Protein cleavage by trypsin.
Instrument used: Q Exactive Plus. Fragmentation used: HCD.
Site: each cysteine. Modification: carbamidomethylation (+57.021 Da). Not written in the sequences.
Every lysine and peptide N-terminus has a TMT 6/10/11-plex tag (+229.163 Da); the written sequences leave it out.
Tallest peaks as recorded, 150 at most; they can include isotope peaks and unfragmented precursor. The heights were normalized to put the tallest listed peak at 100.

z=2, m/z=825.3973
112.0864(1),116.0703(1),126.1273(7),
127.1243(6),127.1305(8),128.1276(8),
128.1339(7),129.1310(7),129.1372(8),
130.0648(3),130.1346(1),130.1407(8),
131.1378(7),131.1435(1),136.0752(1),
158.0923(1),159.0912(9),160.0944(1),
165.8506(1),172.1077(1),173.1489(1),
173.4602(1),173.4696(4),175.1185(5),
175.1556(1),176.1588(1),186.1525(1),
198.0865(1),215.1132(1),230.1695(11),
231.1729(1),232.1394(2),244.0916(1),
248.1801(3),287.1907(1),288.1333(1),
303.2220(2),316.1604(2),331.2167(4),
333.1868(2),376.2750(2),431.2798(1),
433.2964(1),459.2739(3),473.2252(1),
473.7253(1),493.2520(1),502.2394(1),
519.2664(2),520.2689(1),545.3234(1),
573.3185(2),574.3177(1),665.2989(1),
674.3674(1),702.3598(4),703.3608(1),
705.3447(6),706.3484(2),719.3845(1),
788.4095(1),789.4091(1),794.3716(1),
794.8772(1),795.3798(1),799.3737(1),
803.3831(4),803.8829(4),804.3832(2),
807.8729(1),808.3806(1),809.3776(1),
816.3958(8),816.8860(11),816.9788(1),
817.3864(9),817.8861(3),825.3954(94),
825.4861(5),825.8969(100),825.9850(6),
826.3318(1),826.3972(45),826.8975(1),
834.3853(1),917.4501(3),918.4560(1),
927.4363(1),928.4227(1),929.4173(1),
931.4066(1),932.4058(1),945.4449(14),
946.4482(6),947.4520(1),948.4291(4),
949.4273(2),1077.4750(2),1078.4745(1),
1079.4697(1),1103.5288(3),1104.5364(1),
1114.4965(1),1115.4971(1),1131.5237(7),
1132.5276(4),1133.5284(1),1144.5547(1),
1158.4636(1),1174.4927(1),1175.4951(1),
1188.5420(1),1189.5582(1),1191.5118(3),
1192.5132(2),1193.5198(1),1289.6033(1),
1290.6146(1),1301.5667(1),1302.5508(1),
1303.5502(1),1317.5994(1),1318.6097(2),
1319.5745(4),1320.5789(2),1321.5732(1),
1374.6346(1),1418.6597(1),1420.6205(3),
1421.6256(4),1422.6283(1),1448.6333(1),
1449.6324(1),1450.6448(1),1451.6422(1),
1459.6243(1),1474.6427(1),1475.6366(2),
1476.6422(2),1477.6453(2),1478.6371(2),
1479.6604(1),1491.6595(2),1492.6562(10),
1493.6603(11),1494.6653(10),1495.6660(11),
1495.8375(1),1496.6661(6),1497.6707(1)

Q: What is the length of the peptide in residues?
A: Length: 11 residues.

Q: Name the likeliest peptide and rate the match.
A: TQNENEWWTGR
Match confidence: 99%
Other possibilities: n/a

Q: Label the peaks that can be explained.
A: 112.0864 R-17 immonium, 126.1273 reporter ion, 127.1243 reporter ion, 127.1305 reporter ion, 128.1276 reporter ion, 128.1339 reporter ion, 129.1310 reporter ion, 129.1372 reporter ion, 130.1346 reporter ion, 130.1407 reporter ion, 131.1378 reporter ion, 131.1435 reporter ion, 158.0923 y1-17, 159.0912 W immonium, 160.0944 W immonium iso1, 175.1185 y1, 215.1132 y2-17, 230.1695 tag ion, 231.1729 tag ion iso1, 232.1394 y2, 244.0916 internal NE, 288.1333 internal WT, 303.2220 a1, 316.1604 y3-17, 331.2167 b1, 333.1868 y3, 431.2798 a2, 459.2739 b2, 502.2394 y4-17, 519.2664 y4, 520.2689 y4 iso1, 545.3234 a3, 573.3185 b3, 574.3177 b3 iso1, 674.3674 a4, 702.3598 b4, 703.3608 b4 iso1, 705.3447 y5, 706.3484 y5 iso1, 788.4095 a5, 789.4091 a5 iso1, 799.3737 b5-17, 816.3958 b5, 816.8860 precursor-17^2+, 817.3864 precursor-17^2+ iso1, 817.8861 precursor-17^2+ iso2, 825.3954 precursor^2+, 825.8969 precursor^2+ iso1, 826.3972 precursor^2+ iso2, 826.8975 precursor^2+ iso3, 834.3853 y6, 917.4501 a6, 918.4560 a6 iso1, 927.4363 b6-18, 928.4227 b6-17, 931.4066 y7-17, 932.4058 y7-17 iso1, 945.4449 b6, 946.4482 b6 iso1, 947.4520 b6 iso2, 948.4291 y7, 949.4273 y7 iso1, 1077.4750 y8, 1078.4745 y8 iso1, 1079.4697 y8 iso2, 1103.5288 a7, 1104.5364 a7 iso1, 1114.4965 b7-17, 1115.4971 b7-17 iso1, 1131.5237 b7, 1132.5276 b7 iso1, 1133.5284 b7 iso2, 1174.4927 y9-17, 1175.4951 y9-17 iso1, 1191.5118 y9, 1192.5132 y9 iso1, 1193.5198 y9 iso2, 1289.6033 a8, 1290.6146 a8 iso1, 1301.5667 y10-18, 1302.5508 y10-17, 1303.5502 y10-17 iso1, 1317.5994 b8, 1318.6097 b8 iso1, 1319.5745 y10, 1320.5789 y10 iso1, 1321.5732 y10 iso2, 1418.6597 b9

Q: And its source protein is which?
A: Putative hmp1 protein (CTHT_0051240, G0SDC0, Chaetomium thermophilum), residues 444 to 454.

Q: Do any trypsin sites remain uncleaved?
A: The peptide contains none.

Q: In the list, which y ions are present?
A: y1, y2, y3, y4, y5, y6, y7, y8, y9 and y10.

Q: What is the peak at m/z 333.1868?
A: Ion y3 is the peak at m/z 333.1868: the last 3 residues (TGR), charge 1+.